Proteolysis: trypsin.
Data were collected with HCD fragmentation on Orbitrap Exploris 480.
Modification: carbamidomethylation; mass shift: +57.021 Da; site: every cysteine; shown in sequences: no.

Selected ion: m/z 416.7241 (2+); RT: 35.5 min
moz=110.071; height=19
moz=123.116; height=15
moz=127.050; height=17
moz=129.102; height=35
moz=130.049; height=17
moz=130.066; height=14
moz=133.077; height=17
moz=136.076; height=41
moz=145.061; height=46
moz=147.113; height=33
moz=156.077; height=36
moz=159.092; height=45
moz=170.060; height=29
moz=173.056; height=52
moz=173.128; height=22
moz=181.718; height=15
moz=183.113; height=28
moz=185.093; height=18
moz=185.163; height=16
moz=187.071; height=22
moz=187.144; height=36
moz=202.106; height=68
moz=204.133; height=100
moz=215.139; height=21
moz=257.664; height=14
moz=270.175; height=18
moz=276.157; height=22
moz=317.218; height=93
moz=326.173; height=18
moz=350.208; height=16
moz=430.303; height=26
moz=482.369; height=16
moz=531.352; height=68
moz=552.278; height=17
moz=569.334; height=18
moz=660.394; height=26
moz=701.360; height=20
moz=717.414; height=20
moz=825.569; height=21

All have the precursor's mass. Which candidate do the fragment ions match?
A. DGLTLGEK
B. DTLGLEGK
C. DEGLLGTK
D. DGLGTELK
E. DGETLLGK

Answer: E
Matched ions (b and y): 5 for A, 3 for B, 3 for C, 4 for D and 8 for E.

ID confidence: secure, 99%
Fragment assignments:
  129.10 y1-H2O
  145.06 a2
  147.11 y1
  173.06 b2
  187.07 internal-GE
  187.14 internal-TL-CO
  204.13 y2
  215.14 internal-TL
  257.66 y5-NH3 2+
  317.22 y3
  350.21 y7-H2O 2+
  430.30 y4
  531.35 y5
  660.39 y6
  717.41 y7